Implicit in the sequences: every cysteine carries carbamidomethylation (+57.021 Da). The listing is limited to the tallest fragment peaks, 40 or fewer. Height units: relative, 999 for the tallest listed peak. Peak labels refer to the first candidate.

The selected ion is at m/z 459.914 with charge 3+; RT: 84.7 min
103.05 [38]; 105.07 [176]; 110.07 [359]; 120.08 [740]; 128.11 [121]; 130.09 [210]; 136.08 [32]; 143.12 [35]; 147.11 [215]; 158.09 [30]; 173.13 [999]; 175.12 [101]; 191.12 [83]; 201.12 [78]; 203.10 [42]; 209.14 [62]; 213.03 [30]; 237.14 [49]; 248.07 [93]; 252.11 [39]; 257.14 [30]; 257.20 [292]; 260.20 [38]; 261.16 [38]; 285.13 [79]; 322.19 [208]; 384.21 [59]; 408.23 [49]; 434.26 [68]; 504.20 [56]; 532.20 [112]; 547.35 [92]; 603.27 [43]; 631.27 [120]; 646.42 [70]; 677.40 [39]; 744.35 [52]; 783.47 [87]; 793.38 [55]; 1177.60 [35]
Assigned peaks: 147.11 y(1) +K, 260.20 y(2) +L, 434.26 y(4) +SS, 547.35 y(5) +I, 646.42 y(6) +V, 783.47 y(7) +H, 1177.60 y(10) +SCF, 201.12 b(2) +SI, 130.09 y(1)-NH3, 173.13 a(2), 209.14 HV-CO internal, 237.14 HV internal, 248.07 SC internal, 257.14 FH-CO internal, 285.13 FH internal, 384.21 FHV internal, 532.20 SCFH internal, 110.07 immonium H, 120.08 immonium F
Likeliest peptide: SISCFHVISSLK
Certainty: almost certain
Share of listed intensity explained: 67%; Observed mass: 1376.720 Da

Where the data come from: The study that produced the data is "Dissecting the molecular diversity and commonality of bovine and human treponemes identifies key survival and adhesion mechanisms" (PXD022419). Conditions of this sample: organism: Treponema sp. T19; material: cell pellet. Digestion enzyme: trypsin. Acquired on Q Exactive.